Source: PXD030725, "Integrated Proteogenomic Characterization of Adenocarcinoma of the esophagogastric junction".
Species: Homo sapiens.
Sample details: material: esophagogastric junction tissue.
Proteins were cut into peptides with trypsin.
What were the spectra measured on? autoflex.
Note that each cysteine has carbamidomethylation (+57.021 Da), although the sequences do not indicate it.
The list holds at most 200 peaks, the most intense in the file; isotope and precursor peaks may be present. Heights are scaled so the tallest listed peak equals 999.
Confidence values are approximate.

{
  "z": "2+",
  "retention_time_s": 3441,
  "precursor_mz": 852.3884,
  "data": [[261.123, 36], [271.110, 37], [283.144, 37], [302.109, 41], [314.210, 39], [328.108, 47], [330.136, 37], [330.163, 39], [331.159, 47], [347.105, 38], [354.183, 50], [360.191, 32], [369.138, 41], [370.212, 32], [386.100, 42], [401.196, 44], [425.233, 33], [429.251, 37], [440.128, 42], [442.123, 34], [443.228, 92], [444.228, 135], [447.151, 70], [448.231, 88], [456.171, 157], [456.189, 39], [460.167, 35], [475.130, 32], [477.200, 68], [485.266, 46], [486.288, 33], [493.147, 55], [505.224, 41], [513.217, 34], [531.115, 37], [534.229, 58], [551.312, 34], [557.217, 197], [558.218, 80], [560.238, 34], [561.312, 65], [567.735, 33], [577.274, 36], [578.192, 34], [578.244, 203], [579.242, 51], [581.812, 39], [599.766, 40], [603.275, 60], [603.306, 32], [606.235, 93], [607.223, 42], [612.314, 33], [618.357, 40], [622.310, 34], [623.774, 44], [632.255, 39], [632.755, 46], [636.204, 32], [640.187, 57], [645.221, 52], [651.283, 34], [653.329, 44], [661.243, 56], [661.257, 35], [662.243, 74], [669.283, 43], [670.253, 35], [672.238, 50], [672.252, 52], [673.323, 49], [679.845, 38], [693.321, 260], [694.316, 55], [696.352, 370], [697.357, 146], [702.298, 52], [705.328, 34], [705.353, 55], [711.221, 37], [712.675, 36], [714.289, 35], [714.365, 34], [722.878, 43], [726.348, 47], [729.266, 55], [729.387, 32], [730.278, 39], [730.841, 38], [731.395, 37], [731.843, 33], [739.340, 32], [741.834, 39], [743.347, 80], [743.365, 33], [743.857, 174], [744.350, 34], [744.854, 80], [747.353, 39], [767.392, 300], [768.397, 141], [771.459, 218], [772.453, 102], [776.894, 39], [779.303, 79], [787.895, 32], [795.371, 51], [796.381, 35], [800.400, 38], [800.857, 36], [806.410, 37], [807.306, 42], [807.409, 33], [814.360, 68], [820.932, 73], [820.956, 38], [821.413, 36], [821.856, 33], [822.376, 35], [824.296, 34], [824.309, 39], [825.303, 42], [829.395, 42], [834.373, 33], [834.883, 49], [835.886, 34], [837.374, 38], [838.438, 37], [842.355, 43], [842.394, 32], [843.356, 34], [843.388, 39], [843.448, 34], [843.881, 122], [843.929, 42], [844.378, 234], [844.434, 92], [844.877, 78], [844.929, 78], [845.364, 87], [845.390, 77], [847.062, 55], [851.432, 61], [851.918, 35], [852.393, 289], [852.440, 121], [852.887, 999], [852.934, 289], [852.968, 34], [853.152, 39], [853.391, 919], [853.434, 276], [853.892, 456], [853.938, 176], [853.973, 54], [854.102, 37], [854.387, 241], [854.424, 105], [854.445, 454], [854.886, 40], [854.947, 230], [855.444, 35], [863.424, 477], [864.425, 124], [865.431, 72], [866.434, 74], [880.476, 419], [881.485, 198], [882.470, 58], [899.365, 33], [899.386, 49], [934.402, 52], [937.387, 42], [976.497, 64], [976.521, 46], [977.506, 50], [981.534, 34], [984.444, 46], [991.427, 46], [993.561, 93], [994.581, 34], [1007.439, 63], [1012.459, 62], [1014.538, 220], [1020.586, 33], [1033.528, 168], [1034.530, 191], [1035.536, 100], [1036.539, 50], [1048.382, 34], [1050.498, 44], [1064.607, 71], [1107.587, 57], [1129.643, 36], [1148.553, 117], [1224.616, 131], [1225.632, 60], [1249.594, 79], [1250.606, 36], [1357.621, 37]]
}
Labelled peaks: [(696.352, "y6"), (767.392, "y7"), (880.476, "y8"), (993.561, "y9"), (1064.607, "y10"), (1224.616, "y11"), (743.347, "y13++"), (640.187, "b4"), (711.221, "b5"), (824.309, "b6"), (937.387, "b7"), (622.310, "y5-NH3"), (976.521, "y9-NH3"), (302.109, "b2-H2O"), (843.388, "precursor-H2O++"), (843.881, "precursor-NH3++"), (852.393, "precursor++"), (697.357, "y6 13C"), (768.397, "y7 13C"), (844.378, "precursor-NH3++ 13C"), (844.877, "precursor-NH3++ 13C2"), (881.485, "y8 13C")]
Suggested sequence: W(+31.99)TCCALLAGSEYLK, high
Calculated monoisotopic mass: 1702.7695 Da
Bond coverage: 7 of 13
From protein: Eukaryotic translation initiation factor 3 subunit D (EIF3D, O15371)
Measured neutral mass: 1702.762 Da
Order not shown by the fragments: T2-C3, G9-K14